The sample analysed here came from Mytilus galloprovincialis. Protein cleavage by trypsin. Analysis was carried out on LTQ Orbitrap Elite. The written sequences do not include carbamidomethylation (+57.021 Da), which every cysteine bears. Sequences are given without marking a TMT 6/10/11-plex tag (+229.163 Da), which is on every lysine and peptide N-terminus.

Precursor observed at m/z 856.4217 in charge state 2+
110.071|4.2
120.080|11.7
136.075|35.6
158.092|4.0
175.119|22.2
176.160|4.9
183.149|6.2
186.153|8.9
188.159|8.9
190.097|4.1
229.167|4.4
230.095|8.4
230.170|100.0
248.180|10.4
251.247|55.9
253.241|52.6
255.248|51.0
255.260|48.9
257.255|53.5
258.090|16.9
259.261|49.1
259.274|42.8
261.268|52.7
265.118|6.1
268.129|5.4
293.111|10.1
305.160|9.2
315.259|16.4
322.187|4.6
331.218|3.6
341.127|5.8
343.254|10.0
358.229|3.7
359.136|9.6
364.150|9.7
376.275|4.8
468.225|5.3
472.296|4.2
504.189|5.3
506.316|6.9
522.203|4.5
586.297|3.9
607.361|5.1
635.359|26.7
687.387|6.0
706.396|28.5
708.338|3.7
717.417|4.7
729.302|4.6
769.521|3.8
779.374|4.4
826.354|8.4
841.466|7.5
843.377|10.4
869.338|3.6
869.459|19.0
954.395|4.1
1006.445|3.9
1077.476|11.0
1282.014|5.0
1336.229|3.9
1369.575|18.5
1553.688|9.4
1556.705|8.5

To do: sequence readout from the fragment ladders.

Precursor: m/z 856.4217; charge: 2+; neutral mass: 1710.829 Da.

y series from the C-terminal end, starting value H2O + H+ (19.018):
y1 175.119: +156.101 = R
y2 322.187: +147.068 = F
y4 586.297: +264.110 = a gap consistent with T + Y
y6 843.377: +257.080 = a gap consistent with C(+57.02) + P
y7 1006.445: +163.068 = Y
y8 1077.476: +71.031 = A
y10 1369.575: +292.099 = a gap consistent with E + Y
MH+ - last y ion: 342.26 = L/I with the terminal +229.16

The b series is read from the N-terminus and starts from a proton (1.007):
b1 343.254: +342.247 = L/I with the terminal +229.16
b2 506.316: +163.062 = Y
b3 635.359: +129.043 = E
b4 706.396: +71.037 = A
b5 869.459: +163.063 = Y

Reading, N- to C-terminus: LYEAY[gap 257.080][gap 264.110]FR (unresolved stretches are given as masses). Read L as L or I.

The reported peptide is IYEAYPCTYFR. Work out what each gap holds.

- PC[Carbamidomethyl]: calculated 257.083, observed 257.080
- TY: calculated 264.111, observed 264.110
Calculated mass 1710.828 Da; observed 1710.829 Da.

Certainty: confident, 99%
Fragment matches:
- y1 +R, 175.12
- y2 +F, 322.19
- y4 +TY, 586.30
- y6 +PC, 843.38
- y7 +Y, 1006.45
- y8 +A, 1077.48
- y10 +YE, 1369.58
- b1 +I, 343.25
- b2 +Y, 506.32
- b3 +E, 635.36
- b4 +A, 706.40
- b5 +Y, 869.46
- y1-NH3, 158.09
- y2-NH3, 305.16
- y3-NH3, 468.23
- y5-NH3, 729.30
- y6-NH3, 826.35
- a1, 315.26
- a3, 607.36
- a5, 841.47
- internal-PCT-H2O, 341.13
- internal-PCT, 359.14
- internal-YEA, 364.15
- internal-YPCT, 522.20
- immonium F, 120.08
- immonium Y, 136.08
- tag ion, 230.17